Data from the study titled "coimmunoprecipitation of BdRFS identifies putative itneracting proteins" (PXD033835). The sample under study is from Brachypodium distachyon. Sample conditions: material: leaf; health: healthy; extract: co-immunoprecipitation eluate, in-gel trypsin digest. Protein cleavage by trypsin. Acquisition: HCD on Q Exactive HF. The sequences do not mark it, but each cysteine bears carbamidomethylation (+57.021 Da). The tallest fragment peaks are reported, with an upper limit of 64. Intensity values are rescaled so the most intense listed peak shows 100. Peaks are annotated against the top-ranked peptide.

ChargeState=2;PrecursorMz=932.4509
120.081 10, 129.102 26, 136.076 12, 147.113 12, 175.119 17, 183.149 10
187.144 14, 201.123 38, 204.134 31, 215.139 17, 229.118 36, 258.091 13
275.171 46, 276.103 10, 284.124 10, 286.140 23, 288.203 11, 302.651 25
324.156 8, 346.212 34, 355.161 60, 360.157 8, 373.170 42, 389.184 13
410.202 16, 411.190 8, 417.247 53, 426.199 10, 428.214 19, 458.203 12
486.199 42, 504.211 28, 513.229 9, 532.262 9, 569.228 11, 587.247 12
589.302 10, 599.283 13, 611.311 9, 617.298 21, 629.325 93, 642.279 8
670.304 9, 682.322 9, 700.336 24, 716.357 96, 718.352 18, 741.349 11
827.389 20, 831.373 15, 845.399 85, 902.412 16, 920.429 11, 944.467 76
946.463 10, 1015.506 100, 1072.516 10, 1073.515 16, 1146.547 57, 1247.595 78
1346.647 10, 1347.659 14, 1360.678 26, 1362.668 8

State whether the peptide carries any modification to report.
No.

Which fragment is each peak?
129.102	y1-H2O
147.113	y1
187.144	int. LT-CO
201.123	a2
204.134	y2
215.139	int. LT
229.118	b2
258.091	int. GSM-H2O
275.171	y3
276.103	int. GSM
284.124	int. PDA
286.140	b3
346.212	y4
355.161	b4-H2O
373.170	b4
389.184	int. LGSM
417.247	y5
426.199	int. PDAAA
486.199	b5-H2O
504.211	b5
589.302	a6
599.283	b6-H2O
611.311	y7-H2O
617.298	b6
629.325	y7
700.336	b7-H2O
716.357	y8
827.389	y9-H2O
831.373	b8-H2O
845.399	y9
902.412	b9-H2O
920.429	b9
944.467	y10
1015.506	y11
1146.547	y12
1247.595	y13
1360.678	y14

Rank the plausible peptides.
DLGSMLTMAVESPDAAAGK (0.99)

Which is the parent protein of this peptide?
NAD-dependent epimerase/dehydratase domain-containing protein (LOC100829026, I1H2M6), residues 263 to 281.

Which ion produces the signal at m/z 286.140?
The ion observed at m/z 286.140 is b3. It represents the first 3 residues (DLG), charge 1+.

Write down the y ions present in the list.
y1, y2, y3, y4, y5, y7, y8, y9, y10, y11, y12, y13 and y14.

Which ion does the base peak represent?
For m/z 1015.506, the assignment is y11: the last 11 residues (AVESPDAAAGK), charge 1+.